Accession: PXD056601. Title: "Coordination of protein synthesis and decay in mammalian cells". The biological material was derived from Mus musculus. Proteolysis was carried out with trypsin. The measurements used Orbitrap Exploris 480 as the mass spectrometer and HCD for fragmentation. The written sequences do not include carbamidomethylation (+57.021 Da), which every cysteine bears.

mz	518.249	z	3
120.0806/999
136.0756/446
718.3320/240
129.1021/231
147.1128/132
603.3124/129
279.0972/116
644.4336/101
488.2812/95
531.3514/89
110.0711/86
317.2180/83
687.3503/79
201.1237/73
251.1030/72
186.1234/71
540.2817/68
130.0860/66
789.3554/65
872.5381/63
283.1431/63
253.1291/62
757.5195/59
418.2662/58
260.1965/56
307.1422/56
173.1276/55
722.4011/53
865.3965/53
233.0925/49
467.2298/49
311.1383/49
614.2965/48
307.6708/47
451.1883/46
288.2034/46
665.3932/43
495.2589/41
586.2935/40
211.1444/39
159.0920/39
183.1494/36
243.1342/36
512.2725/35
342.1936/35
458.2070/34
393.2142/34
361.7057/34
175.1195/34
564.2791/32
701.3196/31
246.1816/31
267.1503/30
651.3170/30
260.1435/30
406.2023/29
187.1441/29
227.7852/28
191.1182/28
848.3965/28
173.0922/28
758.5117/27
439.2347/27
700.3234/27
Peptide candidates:
1) ISMQDVDLSLGSCK, probability 90%
Mods: only the fixed ones; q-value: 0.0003; Protein match: AHNAK nucleoprotein (Ahnak, E9Q616); Position in protein: 506-519; Observed mass: 1551.725 Da; Residues whose order the peaks leave open: I1-S2, M3-D7, G11-S12
Fragment ions: 129.1021 [y1-H2O], 130.0860 [y1-NH3], 147.1128 [y1], 173.1276 [a2], 201.1237 [b2], 307.1422 [y2], 451.1883 [y4], 564.2791 [y5], 651.3170 [y6], 789.3554 [b7]
Likely also present: YDILLTAVK [z=2] - 246.1816 [y2], 279.0972 [b2], 317.2180 [y3], 418.2662 [y4], 531.3514 [y5], 644.4336 [y6], 757.5195 [y7]